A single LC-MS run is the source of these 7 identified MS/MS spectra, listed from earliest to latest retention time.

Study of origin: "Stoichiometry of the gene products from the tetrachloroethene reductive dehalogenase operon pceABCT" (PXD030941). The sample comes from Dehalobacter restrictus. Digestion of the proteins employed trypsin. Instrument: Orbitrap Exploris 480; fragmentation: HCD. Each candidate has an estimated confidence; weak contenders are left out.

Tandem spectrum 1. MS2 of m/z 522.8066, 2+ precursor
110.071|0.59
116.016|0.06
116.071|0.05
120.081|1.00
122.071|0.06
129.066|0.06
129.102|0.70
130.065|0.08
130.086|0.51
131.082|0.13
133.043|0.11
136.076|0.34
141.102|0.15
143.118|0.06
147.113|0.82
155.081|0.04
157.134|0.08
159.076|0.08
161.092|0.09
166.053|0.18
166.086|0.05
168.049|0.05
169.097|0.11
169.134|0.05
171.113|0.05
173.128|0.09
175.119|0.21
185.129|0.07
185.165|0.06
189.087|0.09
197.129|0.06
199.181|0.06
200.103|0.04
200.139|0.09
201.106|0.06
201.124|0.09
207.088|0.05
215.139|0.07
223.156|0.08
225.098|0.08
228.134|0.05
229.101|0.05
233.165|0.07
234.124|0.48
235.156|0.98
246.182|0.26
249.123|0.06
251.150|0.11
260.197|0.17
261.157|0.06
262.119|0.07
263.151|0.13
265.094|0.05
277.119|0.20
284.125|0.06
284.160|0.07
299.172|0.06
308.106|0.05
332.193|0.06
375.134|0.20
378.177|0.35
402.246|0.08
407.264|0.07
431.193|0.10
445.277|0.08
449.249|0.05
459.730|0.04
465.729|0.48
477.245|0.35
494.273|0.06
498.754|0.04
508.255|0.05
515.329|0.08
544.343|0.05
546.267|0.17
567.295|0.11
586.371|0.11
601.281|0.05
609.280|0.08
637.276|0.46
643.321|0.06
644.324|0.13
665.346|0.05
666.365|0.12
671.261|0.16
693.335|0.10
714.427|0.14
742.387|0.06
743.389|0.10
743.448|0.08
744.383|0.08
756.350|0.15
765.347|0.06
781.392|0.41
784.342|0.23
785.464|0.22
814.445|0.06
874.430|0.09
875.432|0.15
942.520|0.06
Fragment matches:
147.113	y1
129.102	y1-H2O
130.086	y1-NH3
161.092	a2
189.087	b2
445.277	y4
743.448	y7
284.160	b3-H2O
332.193	y3
261.157	y2
544.343	y5
Plausible peptides:
* TSLAQVIANK	90%
Formula: C45H81N13O15; Calculated monoisotopic mass: 1043.5975 Da

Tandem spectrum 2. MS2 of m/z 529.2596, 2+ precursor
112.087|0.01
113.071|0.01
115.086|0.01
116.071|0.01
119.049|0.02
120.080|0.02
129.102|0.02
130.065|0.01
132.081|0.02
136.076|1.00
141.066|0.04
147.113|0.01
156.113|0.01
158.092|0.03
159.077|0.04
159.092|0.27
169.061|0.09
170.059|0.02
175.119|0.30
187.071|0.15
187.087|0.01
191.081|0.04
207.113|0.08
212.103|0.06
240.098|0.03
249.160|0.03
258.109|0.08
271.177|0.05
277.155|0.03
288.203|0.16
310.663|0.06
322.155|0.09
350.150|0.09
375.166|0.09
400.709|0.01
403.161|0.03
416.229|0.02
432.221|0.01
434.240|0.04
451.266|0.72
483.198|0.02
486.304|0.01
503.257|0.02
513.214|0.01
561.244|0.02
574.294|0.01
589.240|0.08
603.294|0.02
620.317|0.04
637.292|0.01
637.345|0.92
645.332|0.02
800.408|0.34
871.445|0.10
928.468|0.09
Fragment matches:
136.076	imm. Y
637.345	y4
451.266	y3
800.408	y5
175.119	y1
159.092	imm. W
288.203	y2
187.071	b2
871.445	y6
169.061	b2-H2O
350.150	internal-YW
322.155	internal-YW-CO
928.468	y7
258.109	b3
589.240	b5-H2O
310.663	y4-NH3²⁺
271.177	y2-NH3
159.077	a2
434.240	y3-NH3
620.317	y4-NH3
403.161	b4-H2O
240.098	b3-H2O
249.160	internal-YL-CO
277.155	internal-YL
158.092	y1-NH3
513.214	internal-YWY
112.087	imm. R-NH3
400.709	y5²⁺
Plausible peptides:
* EGAYWYLR	99%
Formula: C51H68N12O13; Calculated monoisotopic mass: 1056.5029 Da

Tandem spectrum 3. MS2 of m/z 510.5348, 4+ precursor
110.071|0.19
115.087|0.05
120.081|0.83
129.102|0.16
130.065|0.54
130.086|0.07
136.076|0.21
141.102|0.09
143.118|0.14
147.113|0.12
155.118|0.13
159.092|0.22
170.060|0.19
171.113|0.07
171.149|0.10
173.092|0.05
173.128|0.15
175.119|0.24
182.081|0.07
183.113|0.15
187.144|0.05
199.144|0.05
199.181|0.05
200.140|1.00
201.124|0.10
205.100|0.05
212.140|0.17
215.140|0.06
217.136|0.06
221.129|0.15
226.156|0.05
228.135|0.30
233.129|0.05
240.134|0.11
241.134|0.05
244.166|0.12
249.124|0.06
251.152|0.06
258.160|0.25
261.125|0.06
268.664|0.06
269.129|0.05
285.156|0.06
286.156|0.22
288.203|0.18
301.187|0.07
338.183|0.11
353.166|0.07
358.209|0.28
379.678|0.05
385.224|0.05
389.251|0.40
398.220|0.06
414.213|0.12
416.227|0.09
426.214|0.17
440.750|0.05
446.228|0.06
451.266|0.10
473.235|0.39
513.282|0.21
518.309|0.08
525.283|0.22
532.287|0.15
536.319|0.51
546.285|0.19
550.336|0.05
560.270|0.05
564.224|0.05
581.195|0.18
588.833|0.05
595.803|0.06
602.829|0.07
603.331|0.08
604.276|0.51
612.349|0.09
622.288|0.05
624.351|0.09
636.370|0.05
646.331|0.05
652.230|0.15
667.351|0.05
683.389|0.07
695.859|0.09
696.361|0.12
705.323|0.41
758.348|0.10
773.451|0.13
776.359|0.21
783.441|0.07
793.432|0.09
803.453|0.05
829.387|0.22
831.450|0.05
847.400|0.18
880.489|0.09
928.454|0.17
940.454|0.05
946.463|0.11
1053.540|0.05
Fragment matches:
120.081	imm. F
536.319	y4
389.251	y3
175.119	y1
136.076	imm. Y
546.285	b10²⁺
110.071	imm. H
288.203	y2
183.113	b2-H2O
173.128	a2
696.361	b13²⁺ isotope
338.183	b3
451.266	b4
201.124	b2
695.859	b13²⁺
416.227	b8²⁺
603.331	b11²⁺ isotope
518.309	y4-H2O
602.829	b11²⁺
268.664	y4²⁺
831.450	b8
560.270	internal-PYIEG
550.336	b5
667.351	b12²⁺
803.453	a8
Plausible peptides:
* VTHLVGSHPYIEGLFTLR	99%
Formula: C95H147N25O25; Calculated monoisotopic mass: 2038.1000 Da

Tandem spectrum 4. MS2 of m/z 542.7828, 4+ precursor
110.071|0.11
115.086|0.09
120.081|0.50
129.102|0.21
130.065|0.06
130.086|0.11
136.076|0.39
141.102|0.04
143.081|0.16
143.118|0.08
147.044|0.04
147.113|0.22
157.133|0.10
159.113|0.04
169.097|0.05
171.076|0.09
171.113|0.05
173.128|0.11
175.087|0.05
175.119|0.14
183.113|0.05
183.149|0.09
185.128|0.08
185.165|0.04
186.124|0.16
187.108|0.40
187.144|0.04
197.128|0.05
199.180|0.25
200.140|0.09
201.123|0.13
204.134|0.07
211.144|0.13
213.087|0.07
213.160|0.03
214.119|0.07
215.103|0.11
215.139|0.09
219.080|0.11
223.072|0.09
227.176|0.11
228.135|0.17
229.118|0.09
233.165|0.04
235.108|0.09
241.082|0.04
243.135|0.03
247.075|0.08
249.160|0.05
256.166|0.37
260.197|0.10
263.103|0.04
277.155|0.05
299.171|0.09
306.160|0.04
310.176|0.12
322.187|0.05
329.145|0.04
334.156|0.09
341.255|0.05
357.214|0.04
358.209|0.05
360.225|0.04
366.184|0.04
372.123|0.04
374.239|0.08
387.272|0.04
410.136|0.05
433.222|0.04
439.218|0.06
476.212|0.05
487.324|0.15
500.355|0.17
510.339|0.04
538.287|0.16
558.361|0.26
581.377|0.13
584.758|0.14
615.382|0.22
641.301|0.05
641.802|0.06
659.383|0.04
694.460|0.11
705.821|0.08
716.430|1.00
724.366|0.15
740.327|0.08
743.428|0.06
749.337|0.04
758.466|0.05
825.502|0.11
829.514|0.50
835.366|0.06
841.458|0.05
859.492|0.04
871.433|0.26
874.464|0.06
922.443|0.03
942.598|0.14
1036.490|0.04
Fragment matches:
136.076	imm. Y
558.361	y5
147.113	y1
129.102	y1-H2O
487.324	y4
584.758	b9²⁺
110.071	imm. H
219.080	a2
130.086	y1-NH3
260.197	y2
299.171	internal-ALN
740.327	b12-H2O²⁺
247.075	b2
374.239	y3
705.821	b11²⁺
641.802	b10²⁺ isotope
641.301	b10²⁺
410.136	b3
357.214	y3-NH3
749.337	b12²⁺
Plausible peptides:
* DMYLLHHEELESLALNIK	99%
Formula: C97H154N24O30S; Calculated monoisotopic mass: 2167.0983 Da
Likely also present: AALITDLVIR, charge 2, m/z 542.84; its peaks: b2 143.081, y1 175.119, b3 256.166, y3 387.272, y4 500.355, y5 615.382, y6 716.430, y7 829.514, y8 942.598

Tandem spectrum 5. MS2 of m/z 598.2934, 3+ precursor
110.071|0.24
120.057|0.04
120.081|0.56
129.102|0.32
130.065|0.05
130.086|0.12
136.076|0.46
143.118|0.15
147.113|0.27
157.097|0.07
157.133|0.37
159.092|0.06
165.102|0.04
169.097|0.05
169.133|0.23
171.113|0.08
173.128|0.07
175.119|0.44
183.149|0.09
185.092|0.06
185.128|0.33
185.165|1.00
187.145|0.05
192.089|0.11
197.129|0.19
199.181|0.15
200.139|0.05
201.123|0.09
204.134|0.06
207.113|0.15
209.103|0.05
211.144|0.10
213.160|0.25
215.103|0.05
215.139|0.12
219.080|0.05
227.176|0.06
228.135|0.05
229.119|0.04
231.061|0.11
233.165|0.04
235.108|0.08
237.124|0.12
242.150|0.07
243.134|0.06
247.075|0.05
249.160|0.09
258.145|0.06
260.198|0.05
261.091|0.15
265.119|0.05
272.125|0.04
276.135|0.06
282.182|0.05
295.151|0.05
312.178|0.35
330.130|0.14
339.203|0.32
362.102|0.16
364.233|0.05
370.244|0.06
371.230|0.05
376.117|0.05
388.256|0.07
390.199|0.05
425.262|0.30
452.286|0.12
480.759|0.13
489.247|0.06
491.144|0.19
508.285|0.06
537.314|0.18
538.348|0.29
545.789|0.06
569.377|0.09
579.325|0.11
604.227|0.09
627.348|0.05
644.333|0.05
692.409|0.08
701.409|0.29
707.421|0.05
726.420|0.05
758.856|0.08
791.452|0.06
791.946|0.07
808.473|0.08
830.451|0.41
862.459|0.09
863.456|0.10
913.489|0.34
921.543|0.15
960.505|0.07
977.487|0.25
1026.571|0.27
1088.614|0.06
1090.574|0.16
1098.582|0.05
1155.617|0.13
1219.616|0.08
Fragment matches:
185.165	a2
136.076	imm. Y
175.119	y1
830.451	y6
312.178	y2
913.489	y7-CH4SO
425.262	y3
538.348	y4
701.409	y5
1026.571	y8-CH4SO
977.487	y7
213.160	b2
110.071	imm. H
491.144	internal-DDME
1090.574	y8
362.102	internal-DDM
330.130	internal-VDD
1155.617	y9-CH4SO
1219.616	y9
489.247	y7²⁺
545.789	y8²⁺
376.117	internal-DME
295.151	y2-NH3
364.233	internal-LIH
Plausible peptides:
* IVDDMELM[+15.9949]EYLIHR	99%
Formula: C78H125N19O25S2; Calculated monoisotopic mass: 1791.8535 Da

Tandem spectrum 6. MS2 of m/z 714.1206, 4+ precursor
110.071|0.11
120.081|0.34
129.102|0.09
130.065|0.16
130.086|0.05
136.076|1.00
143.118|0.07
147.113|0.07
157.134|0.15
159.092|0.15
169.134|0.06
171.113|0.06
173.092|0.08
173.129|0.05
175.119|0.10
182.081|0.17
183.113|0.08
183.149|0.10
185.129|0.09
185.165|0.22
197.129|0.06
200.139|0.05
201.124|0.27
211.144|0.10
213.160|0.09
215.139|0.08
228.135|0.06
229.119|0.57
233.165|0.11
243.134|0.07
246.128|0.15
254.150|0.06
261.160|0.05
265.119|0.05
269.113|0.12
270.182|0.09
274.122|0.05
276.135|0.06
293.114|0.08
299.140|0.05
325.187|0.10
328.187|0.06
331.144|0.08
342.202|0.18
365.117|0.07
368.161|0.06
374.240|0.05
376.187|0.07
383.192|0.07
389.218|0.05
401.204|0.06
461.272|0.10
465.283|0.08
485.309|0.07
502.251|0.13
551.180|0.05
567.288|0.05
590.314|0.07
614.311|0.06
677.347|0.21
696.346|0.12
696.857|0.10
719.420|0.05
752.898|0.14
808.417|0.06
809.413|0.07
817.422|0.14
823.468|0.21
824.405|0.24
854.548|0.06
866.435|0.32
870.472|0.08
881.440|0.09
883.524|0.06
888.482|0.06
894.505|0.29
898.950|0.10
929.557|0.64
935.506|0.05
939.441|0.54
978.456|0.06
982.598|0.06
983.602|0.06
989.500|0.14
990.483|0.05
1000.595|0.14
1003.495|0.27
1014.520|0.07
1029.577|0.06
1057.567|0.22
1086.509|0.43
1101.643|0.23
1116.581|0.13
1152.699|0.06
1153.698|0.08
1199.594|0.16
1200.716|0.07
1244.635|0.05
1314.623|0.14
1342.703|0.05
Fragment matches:
136.076	imm. Y
120.081	imm. F
866.435	y7
894.505	b8
1003.495	y8
185.165	a2
1057.567	b9
823.468	b7
342.202	b3
817.422	y13²⁺
752.898	y12²⁺
1116.581	y9
502.251	y8²⁺
110.071	imm. H
898.950	y14²⁺
175.119	y1
213.160	b2
1014.520	b17-NH3²⁺
809.413	y6
1029.577	a9
808.417	y13-H2O²⁺
614.311	y10-NH3²⁺
389.218	internal-LFQ
1244.635	y10
567.288	y4
Plausible peptides:
* LVERPLDAYYELFQLHGIEYQTR	99%
Formula: C132H197N33O38; Calculated monoisotopic mass: 2852.4497 Da

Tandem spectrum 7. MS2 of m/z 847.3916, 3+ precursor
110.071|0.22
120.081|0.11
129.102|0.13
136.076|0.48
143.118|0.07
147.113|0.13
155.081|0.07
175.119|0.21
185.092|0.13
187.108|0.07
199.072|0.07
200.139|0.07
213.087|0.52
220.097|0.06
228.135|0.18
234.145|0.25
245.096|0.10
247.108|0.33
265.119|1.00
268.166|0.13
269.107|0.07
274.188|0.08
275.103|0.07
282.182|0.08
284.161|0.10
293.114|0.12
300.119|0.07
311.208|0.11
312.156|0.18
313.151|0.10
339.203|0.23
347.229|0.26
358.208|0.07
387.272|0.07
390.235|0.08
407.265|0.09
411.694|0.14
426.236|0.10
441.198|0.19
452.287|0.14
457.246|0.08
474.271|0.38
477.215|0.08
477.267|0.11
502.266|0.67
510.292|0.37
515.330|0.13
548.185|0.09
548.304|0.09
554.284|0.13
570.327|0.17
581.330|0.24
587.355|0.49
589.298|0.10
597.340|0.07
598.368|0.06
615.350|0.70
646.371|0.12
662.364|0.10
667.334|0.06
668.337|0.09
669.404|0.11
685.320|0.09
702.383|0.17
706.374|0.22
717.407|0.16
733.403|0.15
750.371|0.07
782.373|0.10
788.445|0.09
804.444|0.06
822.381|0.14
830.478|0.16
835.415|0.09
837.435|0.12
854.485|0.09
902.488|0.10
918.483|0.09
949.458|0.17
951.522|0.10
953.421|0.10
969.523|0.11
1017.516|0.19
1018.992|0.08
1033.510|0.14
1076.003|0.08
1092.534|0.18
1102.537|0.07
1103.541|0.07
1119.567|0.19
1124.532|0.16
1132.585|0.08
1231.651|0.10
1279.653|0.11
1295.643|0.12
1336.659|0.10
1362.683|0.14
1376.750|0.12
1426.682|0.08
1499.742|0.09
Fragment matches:
265.119	a2
136.076	imm. Y
110.071	imm. H
175.119	y1
441.198	internal-PDVE
312.156	internal-PDV
1092.534	y19-CH4SO²⁺
1124.532	y19²⁺
733.403	y6
1362.683	y12-CH4SO
1033.510	y9
515.330	y4
554.284	internal-PDVEL
293.114	b2
1295.643	y11
669.404	y6-CH4SO
1231.651	y11-CH4SO
782.373	y13²⁺
662.364	y5
854.485	y8-CH4SO
685.320	internal-PDVELM
918.483	y8
1499.742	y13-CH4SO
1426.682	y12
1132.585	y10
274.188	y2
1076.003	y18²⁺
275.103	b2-H2O
750.371	y13-CH4SO²⁺
387.272	y3
804.444	y7
598.368	y5-CH4SO
Plausible peptides:
* EYPDVELMHMYVDNAAM[+15.9949]QLVR	90%
* EYPDVELMHM[+15.9949]YVDNAAMQLVR	10%
Formula: C110H170N28O35S3; Calculated monoisotopic mass: 2539.1546 Da
Likely also present: VSM[+15.9949]PGMMDTILNLGLNEGTASGVSK, charge 3, m/z 846.75; its peaks: y1 147.113, b2 187.108, y2 234.145, y4 390.235, y5 477.267, y6 548.304, y8 706.374, y9 835.415, y10 949.458, y12 1119.567